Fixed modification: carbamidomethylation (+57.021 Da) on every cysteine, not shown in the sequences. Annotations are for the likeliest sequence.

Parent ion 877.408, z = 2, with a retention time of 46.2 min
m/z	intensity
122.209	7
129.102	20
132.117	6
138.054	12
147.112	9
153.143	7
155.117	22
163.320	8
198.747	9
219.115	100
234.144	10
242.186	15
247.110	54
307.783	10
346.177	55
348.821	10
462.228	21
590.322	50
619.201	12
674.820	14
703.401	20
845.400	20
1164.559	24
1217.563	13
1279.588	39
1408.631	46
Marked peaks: 147.11 [y1], 234.14 [y2], 462.23 [y4], 590.32 [y5], 703.40 [y6], 1164.56 [y10], 1279.59 [y11], 1408.63 [y12], 247.11 [b2], 346.18 [b3], 129.10 [y1-18], 219.12 [a2], 845.40 [parent-64^2], 242.19 [internal LK]
First choice: M(ox)VVEDCTEALKNNSK
Match confidence: 99%
Lower-ranked matches: -
Mods: oxidation on M1 | Elemental formula: C70H120N20O28S2 | Share of listed intensity explained: 79% | Bond coverage: 9 of 14 | Protein: TOM70 (MEDL_47691, A0A8S3TN41) | Observed mass: 1752.801 Da

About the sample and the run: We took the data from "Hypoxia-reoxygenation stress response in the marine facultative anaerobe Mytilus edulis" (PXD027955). Sample species: Mytilus edulis. Recorded for this sample: material: digestive gland mitochondria; extract: phosphoprotein enrichment; treatment: normoxic control. Protease used: trypsin. Tandem mass spectra were obtained on Q Exactive.